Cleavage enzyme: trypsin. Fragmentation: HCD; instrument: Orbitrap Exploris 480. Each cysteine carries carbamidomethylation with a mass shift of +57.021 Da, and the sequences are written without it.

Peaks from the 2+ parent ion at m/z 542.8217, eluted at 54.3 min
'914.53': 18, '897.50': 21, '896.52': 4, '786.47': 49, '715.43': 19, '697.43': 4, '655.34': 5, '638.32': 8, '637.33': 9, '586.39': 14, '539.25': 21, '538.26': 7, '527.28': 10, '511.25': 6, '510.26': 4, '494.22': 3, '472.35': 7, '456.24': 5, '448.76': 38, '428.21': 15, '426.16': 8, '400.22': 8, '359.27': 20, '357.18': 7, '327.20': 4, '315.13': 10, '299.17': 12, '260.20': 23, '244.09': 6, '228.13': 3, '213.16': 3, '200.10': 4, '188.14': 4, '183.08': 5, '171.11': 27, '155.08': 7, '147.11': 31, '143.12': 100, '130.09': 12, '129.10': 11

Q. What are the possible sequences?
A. GLQAENIVIK, 99%

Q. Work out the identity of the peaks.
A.
129.10 → y1-H2O
130.09 → y1-NH3
143.12 → a2
147.11 → y1
171.11 → b2
200.10 → int QA
213.16 → int IV
228.13 → int NI
244.09 → int EN
260.20 → y2
299.17 → b3
315.13 → int AEN
327.20 → int NIV
357.18 → int ENI
359.27 → y3
428.21 → int AENI
448.76 → y8-H2O++
456.24 → int ENIV
472.35 → y4
586.39 → y5
697.43 → y6-H2O
715.43 → y6
786.47 → y7
896.52 → y8-H2O
897.50 → y8-NH3
914.53 → y8

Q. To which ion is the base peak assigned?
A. The peak at m/z 143.12 is assigned to a2, which represents the first 2 residues (GL), charge 1+, minus CO.